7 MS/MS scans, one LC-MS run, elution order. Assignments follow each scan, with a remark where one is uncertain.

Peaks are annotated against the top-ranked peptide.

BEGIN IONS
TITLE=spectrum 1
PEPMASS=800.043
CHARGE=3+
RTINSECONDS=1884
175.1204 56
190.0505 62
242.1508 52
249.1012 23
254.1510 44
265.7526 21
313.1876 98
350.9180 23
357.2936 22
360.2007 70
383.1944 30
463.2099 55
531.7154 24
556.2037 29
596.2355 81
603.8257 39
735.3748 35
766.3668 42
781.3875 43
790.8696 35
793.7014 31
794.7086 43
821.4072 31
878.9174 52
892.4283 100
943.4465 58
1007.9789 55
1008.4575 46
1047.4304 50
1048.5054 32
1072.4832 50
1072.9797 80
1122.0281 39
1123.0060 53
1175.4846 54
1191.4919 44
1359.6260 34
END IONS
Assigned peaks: y1 +R at 175.1204 | y4 +AGC(cam) at 463.2099 | y10²⁺ at 596.2355 | y15²⁺ at 878.9174 | y16²⁺ +E at 943.4465 | y17²⁺ +E at 1007.9789 | y18²⁺ +E at 1072.4832 | y19²⁺ +V at 1122.0281 | b3 +GPV at 254.1510 | b4 +E at 383.1944 | b11²⁺ at 603.8257 | b14²⁺ +PEE at 781.3875 | prec-H2O³⁺ at 793.7014 | y18²⁺ M+1 at 1072.9797
Hits: {"GPVEEEKRPLAPEEEEDAGC(cam)R selected as M+1": "90%"}

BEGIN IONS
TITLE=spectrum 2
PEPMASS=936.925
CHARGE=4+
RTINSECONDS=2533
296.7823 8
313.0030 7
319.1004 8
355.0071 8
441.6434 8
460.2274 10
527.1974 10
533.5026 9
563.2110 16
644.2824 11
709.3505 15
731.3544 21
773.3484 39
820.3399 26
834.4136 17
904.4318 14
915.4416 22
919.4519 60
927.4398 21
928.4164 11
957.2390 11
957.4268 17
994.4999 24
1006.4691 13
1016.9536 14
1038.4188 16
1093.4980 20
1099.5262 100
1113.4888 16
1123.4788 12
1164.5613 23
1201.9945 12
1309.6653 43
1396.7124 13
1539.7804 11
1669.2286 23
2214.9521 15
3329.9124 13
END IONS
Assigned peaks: y8 at 919.4519 | y8²⁺ at 460.2274 | y9 +S at 1006.4691 | y10 +S at 1093.4980 | y11 +A at 1164.5613 | y19²⁺ at 1016.9536 | y31²⁺ at 1669.2286
Hits: {"LHREFHHGPDPTDTAPGEQDQDVASSPPESSFQK selected as M+1": "55%"}

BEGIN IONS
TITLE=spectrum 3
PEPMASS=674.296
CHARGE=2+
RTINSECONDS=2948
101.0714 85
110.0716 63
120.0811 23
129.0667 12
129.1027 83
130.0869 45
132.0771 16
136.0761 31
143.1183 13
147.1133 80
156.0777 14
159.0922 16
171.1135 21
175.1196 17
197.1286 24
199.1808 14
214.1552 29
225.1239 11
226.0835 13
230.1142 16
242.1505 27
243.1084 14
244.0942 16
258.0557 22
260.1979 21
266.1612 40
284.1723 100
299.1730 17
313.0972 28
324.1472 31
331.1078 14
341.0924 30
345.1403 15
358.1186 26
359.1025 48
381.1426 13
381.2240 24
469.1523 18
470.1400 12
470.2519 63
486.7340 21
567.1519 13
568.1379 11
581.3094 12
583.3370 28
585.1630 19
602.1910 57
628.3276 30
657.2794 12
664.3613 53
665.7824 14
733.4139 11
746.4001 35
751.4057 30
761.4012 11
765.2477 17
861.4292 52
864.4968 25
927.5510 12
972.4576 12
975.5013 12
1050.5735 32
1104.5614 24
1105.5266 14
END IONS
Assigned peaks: y1 +K at 147.1133 | y2 +H at 284.1723 | y3 +W at 470.2519 | y4 +I at 583.3370 | y5 +Y at 746.4001 | y6 +D at 861.4292 | b2 +C(cam)N(-nh3) at 258.0557 | b3 +T at 359.1025 | b5 +QD at 602.1910 | b6 +Y at 765.2477 | y1-H2O at 129.1027 | y1-NH3 at 130.0869 | y2-H2O at 266.1612 | y7-NH3 at 972.4576 | y7-NH3²⁺ at 486.7340 | b3-H2O at 341.0924 | b4-H2O at 469.1523 | b4-NH3 at 470.1400 | b5-NH3 at 585.1630 | a3 at 331.1078 | prec-NH3²⁺ at 665.7824 | int. TQ at 230.1142 | int. QD at 244.0942 | int. WH at 324.1472 | int. TQD at 345.1403 | imm(Q) at 101.0714 | imm(H) at 110.0716 | imm(Y) at 136.0761 | imm(W) at 159.0922
Hits: {"C(cam)N(-nh3)TQDYIWHK": "60%", "C(cam)NTQ(-nh3)DYIWHK": "15%"}

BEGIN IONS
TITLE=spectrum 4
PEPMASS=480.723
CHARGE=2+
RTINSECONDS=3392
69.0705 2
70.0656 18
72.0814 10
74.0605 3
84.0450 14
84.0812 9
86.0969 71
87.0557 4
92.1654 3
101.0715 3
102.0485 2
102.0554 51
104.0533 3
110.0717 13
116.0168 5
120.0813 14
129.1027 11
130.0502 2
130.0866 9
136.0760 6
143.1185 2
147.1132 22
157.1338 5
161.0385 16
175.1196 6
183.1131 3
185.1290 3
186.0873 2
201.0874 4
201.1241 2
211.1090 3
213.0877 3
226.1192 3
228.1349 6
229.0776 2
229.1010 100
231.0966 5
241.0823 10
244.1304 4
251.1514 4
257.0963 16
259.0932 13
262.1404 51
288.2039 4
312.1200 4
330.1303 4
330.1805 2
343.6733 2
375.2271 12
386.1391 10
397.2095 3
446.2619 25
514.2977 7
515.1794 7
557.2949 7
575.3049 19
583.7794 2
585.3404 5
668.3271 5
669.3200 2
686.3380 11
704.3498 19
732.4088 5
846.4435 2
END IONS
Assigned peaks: y1 +K at 147.1132 | y2 +D at 262.1404 | y3 +I at 375.2271 | y4 +A at 446.2619 | y5 +E at 575.3049 | y6 +E at 704.3498 | b2 +C(pyrocam)I at 257.0963 | b3 +E at 386.1391 | b4 +E at 515.1794 | y1-H2O at 129.1027 | y1-NH3 at 130.0866 | y2-H2O at 244.1304 | y5-H2O at 557.2949 | y6-H2O at 686.3380 | y6-H2O²⁺ at 343.6733 | a1 at 116.0168 | a2 at 229.1010 | int. AI-CO at 157.1338 | int. AI at 185.1290 | int. EA at 201.0874 | int. EE-CO at 231.0966 | int. EE-H2O at 241.0823 | int. EE at 259.0932 | int. EEA-H2O at 312.1200 | int. EEA at 330.1303 | imm(E-H2O) at 84.0450 | imm(K-NH3) at 84.0812 | imm(L/I) at 86.0969 | imm(E) at 102.0554
Hits: {"C(pyrocam)IEEAIDK": "75%"}

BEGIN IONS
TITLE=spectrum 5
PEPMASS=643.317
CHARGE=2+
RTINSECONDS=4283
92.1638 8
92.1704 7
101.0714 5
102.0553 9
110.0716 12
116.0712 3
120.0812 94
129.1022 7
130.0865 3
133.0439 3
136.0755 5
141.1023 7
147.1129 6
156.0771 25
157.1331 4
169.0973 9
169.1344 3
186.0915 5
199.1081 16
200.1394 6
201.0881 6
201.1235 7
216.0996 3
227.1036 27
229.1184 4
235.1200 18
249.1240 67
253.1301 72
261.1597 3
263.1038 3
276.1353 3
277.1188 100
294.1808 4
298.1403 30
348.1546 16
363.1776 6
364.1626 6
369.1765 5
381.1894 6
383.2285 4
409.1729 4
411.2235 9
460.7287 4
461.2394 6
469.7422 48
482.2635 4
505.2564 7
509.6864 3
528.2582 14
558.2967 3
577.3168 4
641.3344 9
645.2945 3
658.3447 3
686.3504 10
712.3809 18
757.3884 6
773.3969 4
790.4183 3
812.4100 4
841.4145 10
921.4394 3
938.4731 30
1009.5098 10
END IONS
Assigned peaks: y1 +H at 156.0771 | y2 +P at 253.1301 | y3 +Q at 381.1894 | y4 +F at 528.2582 | y5 +L at 641.3344 | y6 +A at 712.3809 | y7 +E at 841.4145 | y8 +P at 938.4731 | y8²⁺ at 469.7422 | y9 +A at 1009.5098 | y9²⁺ at 505.2564 | b2 +FE at 277.1188 | b3 +A at 348.1546 | b6 +PEA at 645.2945 | y2-H2O at 235.1200 | y3-H2O at 363.1776 | y3-NH3 at 364.1626 | y8-NH3 at 921.4394 | y8-H2O²⁺ at 460.7287 | a2 at 249.1240 | int. AP-CO at 141.1023 | int. AP at 169.0973 | int. PE-CO at 199.1081 | int. EA at 201.0881 | int. PE at 227.1036 | int. LF at 261.1597 | int. FQ at 276.1353 | int. EAP at 298.1403 | int. APEA at 369.1765 | int. PEAL at 411.2235 | int. EALF at 461.2394 | int. PEALF at 558.2967 | int. PEALFQ at 686.3504 | imm(Q) at 101.0714 | imm(E) at 102.0553 | imm(H) at 110.0716 | imm(F) at 120.0812
Hits: {"FEAPEALFQPH": "99%"}
Termini: one end was not made by the enzyme

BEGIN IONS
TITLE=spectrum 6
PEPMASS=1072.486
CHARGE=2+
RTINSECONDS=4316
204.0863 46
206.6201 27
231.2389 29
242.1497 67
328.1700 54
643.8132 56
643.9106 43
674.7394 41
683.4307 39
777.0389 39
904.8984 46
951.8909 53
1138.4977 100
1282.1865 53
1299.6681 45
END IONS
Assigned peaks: y10 at 1138.4977 | b2 +LQ at 242.1497 | int. MPV at 328.1700
Hits: {"LQMPVMGM(ox)TPADDFC(cam)QGTK selected as M+1": "20%", "LQMPVM(ox)GMTPADDFC(cam)QGTK selected as M+1": "15%", "LQM(ox)PVMGMTPADDFC(cam)QGTK selected as M+1": "5%"}

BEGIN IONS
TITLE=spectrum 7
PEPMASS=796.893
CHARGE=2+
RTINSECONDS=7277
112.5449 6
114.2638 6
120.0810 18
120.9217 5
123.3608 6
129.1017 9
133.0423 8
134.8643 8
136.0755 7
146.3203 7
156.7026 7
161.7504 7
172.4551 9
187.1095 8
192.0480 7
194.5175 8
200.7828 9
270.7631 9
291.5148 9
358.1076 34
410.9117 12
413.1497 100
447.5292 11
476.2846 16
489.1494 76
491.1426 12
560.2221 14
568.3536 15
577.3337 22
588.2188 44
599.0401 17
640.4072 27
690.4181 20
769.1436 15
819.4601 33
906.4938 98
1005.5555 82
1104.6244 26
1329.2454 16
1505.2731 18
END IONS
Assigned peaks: y4 at 476.2846 | y5 +T at 577.3337 | y6 +L at 690.4181 | y7 +E at 819.4601 | y8 +S at 906.4938 | y9 +V at 1005.5555 | y10 +V at 1104.6244 | b3 +C(pyrocam)VD at 358.1076 | b4 +M at 489.1494 | b5 +V at 588.2188 | a5 at 560.2221 | int. VS at 187.1095
Hits: {"C(pyrocam)VDMVVSELTSTIR": "70%"}

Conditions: The sample derives from Mus musculus. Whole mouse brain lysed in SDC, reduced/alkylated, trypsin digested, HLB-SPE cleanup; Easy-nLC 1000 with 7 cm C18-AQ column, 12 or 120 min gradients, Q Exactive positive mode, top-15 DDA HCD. Experimental condition: material: brain tryptic digest; dose: 100 ng peptide injected. The digest was prepared with trypsin. MS2 spectra: HCD, acquired on Q Exactive.